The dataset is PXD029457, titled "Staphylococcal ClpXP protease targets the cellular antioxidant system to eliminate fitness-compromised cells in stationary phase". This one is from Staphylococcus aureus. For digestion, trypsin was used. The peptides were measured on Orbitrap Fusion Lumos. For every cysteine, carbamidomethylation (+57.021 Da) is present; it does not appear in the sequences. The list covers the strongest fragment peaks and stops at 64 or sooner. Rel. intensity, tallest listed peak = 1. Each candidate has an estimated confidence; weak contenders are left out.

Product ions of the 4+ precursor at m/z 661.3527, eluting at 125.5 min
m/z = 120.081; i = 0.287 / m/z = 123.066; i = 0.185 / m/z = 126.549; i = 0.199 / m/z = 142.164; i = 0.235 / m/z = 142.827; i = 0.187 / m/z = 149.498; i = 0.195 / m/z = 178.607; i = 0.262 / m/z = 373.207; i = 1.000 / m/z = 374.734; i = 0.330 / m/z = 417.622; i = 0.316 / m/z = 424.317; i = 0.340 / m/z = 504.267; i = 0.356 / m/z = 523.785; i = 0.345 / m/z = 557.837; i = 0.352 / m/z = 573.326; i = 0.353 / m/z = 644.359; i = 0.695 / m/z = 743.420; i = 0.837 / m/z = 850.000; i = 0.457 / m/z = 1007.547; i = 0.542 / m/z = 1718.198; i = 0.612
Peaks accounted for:
- 373.207: y3 +PEK
- 573.326: y5 +SI
- 644.359: y6 +A
- 743.420: y7 +V
- 504.267: b11^2+
- 120.081: immonium F
Peptide call: SALQHAASVAAMFLTTEAVVASIPEK - possible, 60%
Measured neutral mass: 2641.382 Da